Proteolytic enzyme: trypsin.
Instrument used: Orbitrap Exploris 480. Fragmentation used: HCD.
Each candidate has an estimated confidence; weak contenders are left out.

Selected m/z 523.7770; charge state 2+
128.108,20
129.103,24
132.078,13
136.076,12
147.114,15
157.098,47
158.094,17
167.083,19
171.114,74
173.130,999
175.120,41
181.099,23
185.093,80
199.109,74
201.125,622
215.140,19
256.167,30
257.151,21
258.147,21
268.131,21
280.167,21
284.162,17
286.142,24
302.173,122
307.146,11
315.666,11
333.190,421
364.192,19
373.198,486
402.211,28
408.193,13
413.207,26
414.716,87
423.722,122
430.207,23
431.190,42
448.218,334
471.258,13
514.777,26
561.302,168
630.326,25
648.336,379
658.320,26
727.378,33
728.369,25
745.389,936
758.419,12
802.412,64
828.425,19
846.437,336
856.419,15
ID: SITPSLN[Deamidated]GTR
Certainty: high
Lower-ranked matches: nothing close
Modified residues: deamidation on N7
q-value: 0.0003
Precursor neutral mass: 1045.539 Da
Assignments:
175.12  y1
333.19  y3
448.22  y4
561.30  y5
648.34  y6
745.39  y7
373.20  y7(2+)
846.44  y8
423.72  y8(2+)
201.13  b2
302.17  b3
158.09  y1-17
430.21  y4-18
431.19  y4-17
630.33  y6-18
315.67  y6-18(2+)
727.38  y7-18
728.37  y7-17
364.19  y7-18(2+)
828.43  y8-18
414.72  y8-18(2+)
471.26  y9-18(2+)
284.16  b3-18
173.13  a2
514.78  precursor-18(2+)
157.10  int. PS-28
167.08  int. PS-18
171.11  int. TP-28
181.10  int. TP-18
185.09  int. PS
199.11  int. TP
215.14  int. IT
268.13  int. TPS-18
286.14  int. TPS
413.21  int. PSLN[Deamidated]